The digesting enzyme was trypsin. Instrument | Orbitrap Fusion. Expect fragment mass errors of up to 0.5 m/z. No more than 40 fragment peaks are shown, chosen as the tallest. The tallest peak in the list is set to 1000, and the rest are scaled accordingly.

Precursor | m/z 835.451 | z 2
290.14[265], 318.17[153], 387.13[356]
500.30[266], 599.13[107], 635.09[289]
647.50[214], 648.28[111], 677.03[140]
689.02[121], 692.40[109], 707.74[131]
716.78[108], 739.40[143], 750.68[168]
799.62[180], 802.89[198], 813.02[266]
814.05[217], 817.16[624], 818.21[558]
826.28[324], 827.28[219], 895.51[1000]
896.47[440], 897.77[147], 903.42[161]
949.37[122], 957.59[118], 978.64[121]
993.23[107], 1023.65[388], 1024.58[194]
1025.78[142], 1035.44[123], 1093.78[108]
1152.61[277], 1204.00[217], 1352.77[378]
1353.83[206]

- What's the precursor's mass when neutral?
  Neutral mass: 1668.887 Da; formula: (m/z − 1.00728) × 2.

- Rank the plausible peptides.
  [+57.0215]-LFSLEKPNLNYFK 0.85 / other 0.15

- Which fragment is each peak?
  [(895.51, "y7"), (1023.65, "y8"), (1152.61, "y9"), (1352.77, "y11"), (677.03, "y11 2+"), (750.68, "y12 2+"), (318.17, "b2"), (647.50, "b5"), (689.02, "b11 2+"), (387.13, "b3-H2O"), (500.30, "b4-H2O"), (290.14, "a2"), (826.28, "precursor-H2O 2+"), (896.47, "y7 13C"), (1024.58, "y8 13C"), (1353.83, "y11 13C")]